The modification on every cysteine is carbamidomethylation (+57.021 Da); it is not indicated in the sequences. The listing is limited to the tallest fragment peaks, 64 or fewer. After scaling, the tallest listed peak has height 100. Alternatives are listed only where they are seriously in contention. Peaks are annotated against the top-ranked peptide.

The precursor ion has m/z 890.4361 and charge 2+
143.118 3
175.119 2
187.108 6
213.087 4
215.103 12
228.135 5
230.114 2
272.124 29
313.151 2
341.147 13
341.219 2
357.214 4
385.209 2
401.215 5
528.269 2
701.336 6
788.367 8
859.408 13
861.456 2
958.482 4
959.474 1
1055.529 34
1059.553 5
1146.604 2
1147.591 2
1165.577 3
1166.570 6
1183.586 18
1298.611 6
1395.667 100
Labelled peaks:
y1 175.119
y3 401.215
y6 701.336
y7 788.367
y8 859.408
y9 958.482
y10 1055.529
y10^2 528.269
y11 1183.586
y12 1298.611
y13 1395.667
b2 215.103
b3 272.124
b4 385.209
y11-H2O 1165.577
y11-NH3 1166.570
a2 187.108
a4 357.214
int. PD 213.087
int. PDQ 341.147
Ranking:
* DVGIPDQPVASGGWPER: 99%
PTMs: none
Elemental formula: C78H118N22O26
Calculated monoisotopic mass: 1778.8588 Da
Mass error: -0.6 ppm
Bond coverage: 12 of 16
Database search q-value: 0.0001
Measured neutral mass: 1778.858 Da

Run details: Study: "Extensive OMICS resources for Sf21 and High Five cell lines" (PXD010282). The study's record names Spodoptera frugiperda and Trichoplusia ni. The sample: strain: High Five; material: cells; extract: tryptic peptides, high pH reversed-phase prefractionated; method: MaxQuant Andromeda peak list, HCD FTMS. Peptides were produced with trypsin as the protease. Multiply charged fragments may be listed at their singly charged m/z, since the data were charge-deconvoluted.